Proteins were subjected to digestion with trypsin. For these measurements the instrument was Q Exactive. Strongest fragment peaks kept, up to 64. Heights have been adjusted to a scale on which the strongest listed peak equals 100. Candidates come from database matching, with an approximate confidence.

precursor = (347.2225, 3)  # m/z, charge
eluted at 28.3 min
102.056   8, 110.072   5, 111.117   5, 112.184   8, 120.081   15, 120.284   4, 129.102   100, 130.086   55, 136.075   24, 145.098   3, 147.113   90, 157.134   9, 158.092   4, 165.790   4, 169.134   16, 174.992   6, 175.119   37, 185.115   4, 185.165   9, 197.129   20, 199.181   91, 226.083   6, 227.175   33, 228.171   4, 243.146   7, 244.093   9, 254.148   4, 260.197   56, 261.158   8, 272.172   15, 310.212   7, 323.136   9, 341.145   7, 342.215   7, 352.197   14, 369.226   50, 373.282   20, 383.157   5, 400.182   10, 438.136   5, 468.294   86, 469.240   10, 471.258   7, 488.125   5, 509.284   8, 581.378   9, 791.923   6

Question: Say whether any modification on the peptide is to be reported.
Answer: None.

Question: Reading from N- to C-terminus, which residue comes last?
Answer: Lysine, K.

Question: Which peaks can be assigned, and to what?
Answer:
102.056: imm E
129.102: y1-H2O
130.086: y1-NH3
147.113: y1
228.171: b2
260.197: y2
310.212: int. PVI
323.136: int. NEP-H2O
341.145: int. NEP
342.215: b3
373.282: y3
469.240: int. KNEP
471.258: b4

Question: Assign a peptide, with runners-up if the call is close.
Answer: VKNEPVILK (confident, 99%)

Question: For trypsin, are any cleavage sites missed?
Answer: Cleavage did not occur after K2; the total is 1.

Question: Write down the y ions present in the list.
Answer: y1, y2 and y3.

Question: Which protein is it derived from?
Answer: (Fe-S)-binding protein (TPE_1245, S5ZU81, Treponema pedis), residues 170 to 178.